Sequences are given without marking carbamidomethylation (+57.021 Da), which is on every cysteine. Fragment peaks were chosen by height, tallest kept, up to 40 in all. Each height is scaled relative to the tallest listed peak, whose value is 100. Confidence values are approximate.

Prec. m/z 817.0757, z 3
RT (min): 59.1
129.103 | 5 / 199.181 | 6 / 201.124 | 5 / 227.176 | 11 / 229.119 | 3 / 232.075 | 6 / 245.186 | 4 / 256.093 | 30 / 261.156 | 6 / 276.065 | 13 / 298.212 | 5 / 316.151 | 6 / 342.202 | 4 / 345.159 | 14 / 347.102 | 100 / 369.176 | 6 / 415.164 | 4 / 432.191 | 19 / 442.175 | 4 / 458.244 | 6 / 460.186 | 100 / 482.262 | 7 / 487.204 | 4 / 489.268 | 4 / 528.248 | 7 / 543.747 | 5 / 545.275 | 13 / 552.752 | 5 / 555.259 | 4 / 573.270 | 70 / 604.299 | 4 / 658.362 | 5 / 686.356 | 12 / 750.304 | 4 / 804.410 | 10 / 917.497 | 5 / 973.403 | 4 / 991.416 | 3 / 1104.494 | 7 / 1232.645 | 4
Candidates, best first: {"QEHPEEPGSLISDLLSLDLDNK": "fairly confident"}
Elemental formula: C105H169N27O40
Bonds covered: 9 of 21
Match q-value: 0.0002
Protein: Polyphosphatidylinositol phosphatase INP53 (INP53, Q12271)
Position in protein: 881-902
Taxon: Saccharomyces cerevisiae
Measured neutral mass: 2448.205 Da
Peak labels: {"y7": 804.410, "b10": 1104.494, "y2": 261.156, "y8": 917.497, "y1-H2O": 129.103, "b10++": 552.752, "b10-H2O++": 543.747, "y5": 604.299, "y11": 1232.645, "b6": 750.304, "b9-H2O": 973.403, "b9-H2O++": 487.204, "y4": 489.268, "b9": 991.416}

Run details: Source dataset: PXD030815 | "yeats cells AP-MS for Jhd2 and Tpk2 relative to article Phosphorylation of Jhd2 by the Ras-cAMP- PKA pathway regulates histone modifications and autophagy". The sample under study is from Saccharomyces cerevisiae. Sample conditions: material: affinity-purified protein complexes from cell lysate; medium: YPD rich medium; time: grown to OD600 1.0; extract: anti-FLAG or IgG bead affinity purification, on-bead trypsin digest. Digestion protease: trypsin. Instrument = Q Exactive HF; fragmentation = HCD.